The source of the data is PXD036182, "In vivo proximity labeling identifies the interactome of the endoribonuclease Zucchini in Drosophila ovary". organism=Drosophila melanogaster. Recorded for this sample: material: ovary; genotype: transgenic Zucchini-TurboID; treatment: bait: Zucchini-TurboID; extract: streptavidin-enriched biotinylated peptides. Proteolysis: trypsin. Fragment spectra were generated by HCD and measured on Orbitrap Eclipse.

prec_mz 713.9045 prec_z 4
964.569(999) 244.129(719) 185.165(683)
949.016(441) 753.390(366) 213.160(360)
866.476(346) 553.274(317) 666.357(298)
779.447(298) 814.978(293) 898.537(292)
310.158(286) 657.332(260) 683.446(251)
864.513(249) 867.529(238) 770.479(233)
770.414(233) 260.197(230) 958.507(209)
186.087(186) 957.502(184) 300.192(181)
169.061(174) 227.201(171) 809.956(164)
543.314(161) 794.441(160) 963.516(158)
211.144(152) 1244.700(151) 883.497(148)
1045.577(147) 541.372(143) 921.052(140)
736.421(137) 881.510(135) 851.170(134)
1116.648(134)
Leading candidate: TLSHNLLITELFNQLTFPVKPADLK
Assignment confidence: 0.90
Modifications: none
Error: +1.4 ppm
Matched intensity: 17%
Cleavages seen: 7 of 24
Order not fixed by the main ion series: T1-N5, I8-F17, V19-K20, P21-D23, L24-K25
Interpreted peaks: [(553.274, "b(5)"), (666.357, "b(6)"), (779.447, "b(7)"), (867.529, "y(8)"), (770.479, "y(7)"), (260.197, "y(2)"), (543.314, "y(5)")]